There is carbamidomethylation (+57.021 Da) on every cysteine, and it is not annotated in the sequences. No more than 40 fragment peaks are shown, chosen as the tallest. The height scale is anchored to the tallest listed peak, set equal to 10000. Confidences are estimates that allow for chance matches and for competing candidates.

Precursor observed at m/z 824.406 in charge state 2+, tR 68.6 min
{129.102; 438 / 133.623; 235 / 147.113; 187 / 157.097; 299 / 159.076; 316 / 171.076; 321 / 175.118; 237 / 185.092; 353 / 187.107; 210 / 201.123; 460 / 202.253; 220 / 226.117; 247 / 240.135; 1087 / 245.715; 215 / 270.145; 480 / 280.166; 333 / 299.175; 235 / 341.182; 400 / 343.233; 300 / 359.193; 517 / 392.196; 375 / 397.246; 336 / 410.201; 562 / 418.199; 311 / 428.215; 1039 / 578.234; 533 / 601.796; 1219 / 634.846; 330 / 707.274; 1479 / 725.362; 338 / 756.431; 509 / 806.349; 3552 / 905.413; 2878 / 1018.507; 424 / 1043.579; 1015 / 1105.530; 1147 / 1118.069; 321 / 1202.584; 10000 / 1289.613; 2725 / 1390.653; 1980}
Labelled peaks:
ion	m/z
y1+	175.12
y4+	418.20
y5+	578.23
y6+	707.27
y7+	806.35
y8+	905.41
y9+	1018.51
y10+	1105.53
y11+	1202.58
y11++	601.80
y12+	1289.61
y13+	1390.65
b2+	159.08
b4+	359.19
b3-H2O+	240.14
b4-H2O+	341.18
b5-H2O+	428.22
internal SP-CO	157.10
internal SP	185.09
internal SV	187.11
internal VT	201.12
internal PSLV	397.25
Proposed peptide: ASVTSPSLVVECGGER [firm]
PTMs: only the fixed ones
Share of listed intensity explained: 83%
Bonds covered: 12 of 15
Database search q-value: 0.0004
Source protein: Myoferlin (Myof, Q69ZN7)
Measured neutral mass: 1646.797 Da

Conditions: organism=Mus musculus. The sample: strain: 4T1; tumor type: breast cancer; extract: membrane-enriched fraction. The enzyme used for digestion was trypsin. Precursors were fragmented using HCD; instrument: Q Exactive.